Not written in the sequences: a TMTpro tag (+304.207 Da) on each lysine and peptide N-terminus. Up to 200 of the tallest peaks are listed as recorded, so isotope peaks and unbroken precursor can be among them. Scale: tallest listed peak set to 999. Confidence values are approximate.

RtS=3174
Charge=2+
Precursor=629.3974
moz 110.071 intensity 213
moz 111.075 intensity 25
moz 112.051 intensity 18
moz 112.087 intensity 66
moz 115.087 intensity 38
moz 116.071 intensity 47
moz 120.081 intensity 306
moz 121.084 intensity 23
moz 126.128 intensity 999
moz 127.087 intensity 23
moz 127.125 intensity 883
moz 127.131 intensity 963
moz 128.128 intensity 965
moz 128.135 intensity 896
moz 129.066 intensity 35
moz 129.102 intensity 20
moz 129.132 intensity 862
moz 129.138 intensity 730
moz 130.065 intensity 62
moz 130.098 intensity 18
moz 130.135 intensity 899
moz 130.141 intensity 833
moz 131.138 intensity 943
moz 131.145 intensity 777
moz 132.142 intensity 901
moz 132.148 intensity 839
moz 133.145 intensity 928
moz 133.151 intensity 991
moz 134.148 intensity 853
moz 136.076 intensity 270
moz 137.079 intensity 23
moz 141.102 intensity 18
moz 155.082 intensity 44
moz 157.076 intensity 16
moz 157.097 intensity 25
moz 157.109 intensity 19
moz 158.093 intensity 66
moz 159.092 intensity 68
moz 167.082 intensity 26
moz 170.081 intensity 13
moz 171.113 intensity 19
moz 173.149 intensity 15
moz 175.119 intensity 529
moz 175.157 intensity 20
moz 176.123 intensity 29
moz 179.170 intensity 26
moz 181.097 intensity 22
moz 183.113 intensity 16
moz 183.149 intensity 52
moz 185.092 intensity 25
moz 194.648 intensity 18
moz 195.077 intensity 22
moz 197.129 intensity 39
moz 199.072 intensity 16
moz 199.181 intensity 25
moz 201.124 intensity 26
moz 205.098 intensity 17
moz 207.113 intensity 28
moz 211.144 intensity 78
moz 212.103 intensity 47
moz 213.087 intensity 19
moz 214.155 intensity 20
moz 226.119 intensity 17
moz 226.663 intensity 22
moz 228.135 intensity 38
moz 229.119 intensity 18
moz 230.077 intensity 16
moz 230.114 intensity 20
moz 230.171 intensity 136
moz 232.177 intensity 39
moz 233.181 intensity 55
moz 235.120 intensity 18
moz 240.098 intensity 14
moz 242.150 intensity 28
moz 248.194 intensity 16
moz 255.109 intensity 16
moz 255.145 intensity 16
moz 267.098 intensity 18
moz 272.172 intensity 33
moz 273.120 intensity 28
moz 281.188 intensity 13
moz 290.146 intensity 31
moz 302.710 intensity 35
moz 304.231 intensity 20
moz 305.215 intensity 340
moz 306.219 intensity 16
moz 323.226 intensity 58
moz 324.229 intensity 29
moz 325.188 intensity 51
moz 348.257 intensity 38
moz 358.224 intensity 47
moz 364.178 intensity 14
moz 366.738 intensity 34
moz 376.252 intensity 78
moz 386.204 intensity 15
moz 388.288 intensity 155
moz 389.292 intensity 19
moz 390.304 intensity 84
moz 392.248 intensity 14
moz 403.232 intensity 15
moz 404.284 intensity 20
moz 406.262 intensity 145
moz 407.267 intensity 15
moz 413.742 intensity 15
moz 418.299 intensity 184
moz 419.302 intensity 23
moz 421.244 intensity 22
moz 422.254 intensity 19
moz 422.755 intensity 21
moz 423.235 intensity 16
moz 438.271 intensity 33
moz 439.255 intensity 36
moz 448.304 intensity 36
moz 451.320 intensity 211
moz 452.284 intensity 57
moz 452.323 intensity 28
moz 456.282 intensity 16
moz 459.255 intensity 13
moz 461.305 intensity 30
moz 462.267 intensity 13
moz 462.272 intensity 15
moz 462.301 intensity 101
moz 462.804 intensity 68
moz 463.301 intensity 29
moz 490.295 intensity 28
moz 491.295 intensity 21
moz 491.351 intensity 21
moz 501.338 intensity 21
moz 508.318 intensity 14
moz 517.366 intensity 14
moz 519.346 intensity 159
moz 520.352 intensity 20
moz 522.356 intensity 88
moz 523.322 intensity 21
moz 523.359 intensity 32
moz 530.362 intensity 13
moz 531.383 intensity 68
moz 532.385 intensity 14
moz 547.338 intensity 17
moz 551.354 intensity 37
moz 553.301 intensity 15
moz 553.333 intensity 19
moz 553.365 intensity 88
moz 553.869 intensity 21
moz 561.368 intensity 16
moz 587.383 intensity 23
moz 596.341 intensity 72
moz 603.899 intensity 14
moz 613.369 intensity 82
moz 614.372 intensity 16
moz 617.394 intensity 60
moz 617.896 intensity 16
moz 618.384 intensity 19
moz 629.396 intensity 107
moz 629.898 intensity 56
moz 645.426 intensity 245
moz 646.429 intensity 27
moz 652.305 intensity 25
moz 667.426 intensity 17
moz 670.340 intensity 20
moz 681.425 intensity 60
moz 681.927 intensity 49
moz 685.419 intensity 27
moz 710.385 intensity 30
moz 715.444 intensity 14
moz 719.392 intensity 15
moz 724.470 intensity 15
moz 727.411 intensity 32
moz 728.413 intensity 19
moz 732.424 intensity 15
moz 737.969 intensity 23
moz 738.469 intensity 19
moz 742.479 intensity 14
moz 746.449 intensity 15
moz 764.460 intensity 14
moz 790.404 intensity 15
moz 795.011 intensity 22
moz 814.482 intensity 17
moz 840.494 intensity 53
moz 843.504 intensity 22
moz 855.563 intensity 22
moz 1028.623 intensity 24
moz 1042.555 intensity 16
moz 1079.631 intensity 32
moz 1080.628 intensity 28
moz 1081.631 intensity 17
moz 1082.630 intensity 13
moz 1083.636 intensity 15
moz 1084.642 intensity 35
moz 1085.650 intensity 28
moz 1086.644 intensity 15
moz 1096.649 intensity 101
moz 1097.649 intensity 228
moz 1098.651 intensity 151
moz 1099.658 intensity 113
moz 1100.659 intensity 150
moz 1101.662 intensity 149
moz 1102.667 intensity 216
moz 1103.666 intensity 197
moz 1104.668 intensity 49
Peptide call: ILNPLLDR
P(correct): 99%
Modified residues: only the fixed ones
Calculated monoisotopic mass: 1256.7777 Da
Mass error: +2.0 ppm
Matched intensity: 72%
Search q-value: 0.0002
From protein: Plakophilin-3 (PKP3, Q9Y446)
Location: 656-663
Stretches of unproven order: none
Peaks accounted for: 112.087 Imm-R-NH3 | 126.128 tag reporter | 127.125 tag reporter | 127.131 tag reporter | 128.128 tag reporter | 128.135 tag reporter | 129.132 tag reporter | 129.138 tag reporter | 130.135 tag reporter | 130.141 tag reporter | 131.138 tag reporter | 131.145 tag reporter | 132.142 tag reporter | 132.148 tag reporter | 133.145 tag reporter | 133.151 tag reporter | 134.148 tag reporter | 157.109 y1-H2O | 158.093 y1-NH3 | 175.119 y1 | 176.123 y1 isotope | 273.120 y2-NH3 | 290.146 y2 | 305.215 cleaved tag | 306.219 cleaved tag isotope | 324.229 int(PLL) | 325.188 int(LNP) | 386.204 y3-NH3 | 390.304 a1 | 403.232 y3 | 418.299 b1 | 419.302 b1 isotope | 438.271 int(LNPL) | 439.255 int(PLLD) | 531.383 b2 | 532.385 b2 isotope | 596.341 y5-NH3 | 613.369 y5 | 614.372 y5 isotope | 629.396 p++ | 629.898 p++ isotope | 645.426 b3 | 646.429 b3 isotope | 710.385 y6-NH3 | 724.470 b4-H2O | 727.411 y6 | 728.413 y6 isotope | 742.479 b4 | 840.494 y7 | 855.563 b5

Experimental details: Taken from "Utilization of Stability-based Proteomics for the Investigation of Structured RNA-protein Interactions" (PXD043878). Taxonomy: Homo sapiens. Sample conditions: strain: LNCaP; material: nuclear lysate. Digest: trypsin. Fragmentation by HCD; spectra measured on Orbitrap Exploris 480.